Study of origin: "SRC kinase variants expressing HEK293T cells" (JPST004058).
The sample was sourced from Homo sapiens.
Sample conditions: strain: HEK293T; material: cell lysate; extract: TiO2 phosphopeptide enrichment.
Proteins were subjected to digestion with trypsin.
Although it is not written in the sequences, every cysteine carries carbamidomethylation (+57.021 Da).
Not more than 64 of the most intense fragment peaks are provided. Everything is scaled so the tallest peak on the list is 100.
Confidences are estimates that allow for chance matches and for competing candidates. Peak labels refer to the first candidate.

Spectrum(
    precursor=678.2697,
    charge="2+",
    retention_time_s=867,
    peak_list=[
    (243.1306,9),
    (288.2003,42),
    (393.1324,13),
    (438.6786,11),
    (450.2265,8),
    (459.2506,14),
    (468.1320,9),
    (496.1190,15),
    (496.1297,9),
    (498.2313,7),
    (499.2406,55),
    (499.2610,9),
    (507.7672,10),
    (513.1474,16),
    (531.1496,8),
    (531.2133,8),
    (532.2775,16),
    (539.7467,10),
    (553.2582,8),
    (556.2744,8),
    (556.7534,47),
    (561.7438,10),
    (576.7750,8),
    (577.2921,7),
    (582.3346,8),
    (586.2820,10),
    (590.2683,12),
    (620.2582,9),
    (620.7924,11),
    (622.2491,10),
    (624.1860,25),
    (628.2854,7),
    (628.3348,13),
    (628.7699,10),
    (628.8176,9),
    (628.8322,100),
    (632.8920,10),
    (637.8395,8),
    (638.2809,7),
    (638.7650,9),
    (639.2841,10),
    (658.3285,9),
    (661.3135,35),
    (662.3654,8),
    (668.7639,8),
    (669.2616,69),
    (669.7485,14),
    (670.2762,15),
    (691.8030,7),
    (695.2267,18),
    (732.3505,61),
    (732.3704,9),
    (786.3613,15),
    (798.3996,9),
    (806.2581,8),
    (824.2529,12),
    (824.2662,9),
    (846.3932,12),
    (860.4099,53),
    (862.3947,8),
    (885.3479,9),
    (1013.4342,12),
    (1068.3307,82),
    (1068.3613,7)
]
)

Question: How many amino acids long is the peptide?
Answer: A total of 10 residues.

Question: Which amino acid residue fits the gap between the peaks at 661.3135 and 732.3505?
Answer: They sit 71.0370 apart, and that matches alanine (A) (residue mass 71.0371).

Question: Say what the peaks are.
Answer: 288.2003 -> y(2) | 532.2775 -> y(4) | 661.3135 -> y(5) | 732.3505 -> y(6) | 860.4099 -> y(7) | 499.2406 -> y(8)++ | 556.7534 -> y(9)++ | 496.1190 -> b(3) | 624.1860 -> b(4) | 695.2267 -> b(5) | 824.2662 -> b(6) | 1068.3307 -> b(8) | 806.2581 -> b(6)-H2O | 468.1320 -> a(3) | 669.2616 -> precursor-H2O++ | 669.7485 -> precursor-NH3++

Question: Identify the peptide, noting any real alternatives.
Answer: Y[+79.9663]DHQAEEDLR
Confidence: 99%

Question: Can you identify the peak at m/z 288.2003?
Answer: m/z 288.2003, ion y(2), the last 2 residues (LR), charge 1+.